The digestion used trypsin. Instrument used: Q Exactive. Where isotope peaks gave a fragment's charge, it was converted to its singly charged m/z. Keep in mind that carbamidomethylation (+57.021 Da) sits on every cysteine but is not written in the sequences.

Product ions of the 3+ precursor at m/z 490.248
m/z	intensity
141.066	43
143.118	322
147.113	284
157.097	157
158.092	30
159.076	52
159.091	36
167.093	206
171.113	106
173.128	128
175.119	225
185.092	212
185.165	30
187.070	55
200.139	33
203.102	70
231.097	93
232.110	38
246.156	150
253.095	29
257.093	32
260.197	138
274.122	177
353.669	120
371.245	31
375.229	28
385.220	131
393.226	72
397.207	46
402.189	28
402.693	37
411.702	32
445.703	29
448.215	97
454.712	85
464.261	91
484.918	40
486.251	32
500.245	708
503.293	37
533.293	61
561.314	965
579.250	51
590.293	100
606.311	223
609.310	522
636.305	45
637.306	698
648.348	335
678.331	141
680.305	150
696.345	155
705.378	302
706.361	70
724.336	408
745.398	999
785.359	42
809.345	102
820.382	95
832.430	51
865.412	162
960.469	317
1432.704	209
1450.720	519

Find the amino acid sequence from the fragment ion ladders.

The precursor at m/z 490.248, charge 3+, has a neutral mass of 1467.722 Da.

The y series goes from the C-terminus, and its starting value is water plus a proton (19.018):
y1 175.119: +156.101 = R
y3 393.226: +218.107 = tentatively A + F, order unknown
y4 464.261: +71.035 = A
y5 561.314: +97.053 = P
y6 648.348: +87.034 = S
y7 745.398: +97.050 = P
y8 832.430: +87.032 = S
How far from the last y ion to MH+? 636.30 = an unread stretch

b ladder from the N-terminus, baseline proton = 1.007:
b 385.220: +384.213 = an unread stretch
b 500.245: +115.025 = D
b 637.306: +137.061 = H
b 724.336: +87.030 = S

Result: [384.213 Da]DHSPSPA[218.107 Da]R, incomplete where a mass is shown.

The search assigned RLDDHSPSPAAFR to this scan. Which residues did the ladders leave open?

RLD accounts for the 384.213 gap (calc. 384.212).
AF accounts for the 218.107 gap (calc. 218.106).
Calculated mass 1467.722 Da; observed 1467.722 Da.

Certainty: very strong, 99%
Fragment annotation: y7 745.398, y5 561.314, b4 500.245, b5 637.306, a5 609.310, b6 724.336, y6 648.348, y1 175.119, SP internal 185.092, SP-CO internal 157.097, a6 696.345, b3 385.220, b6-H2O²⁺ 353.669, y4 464.261, b8²⁺ 454.712, y3 393.226, y8 832.430, y1-NH3 158.092, DH internal 253.095, b7-H2O²⁺ 402.189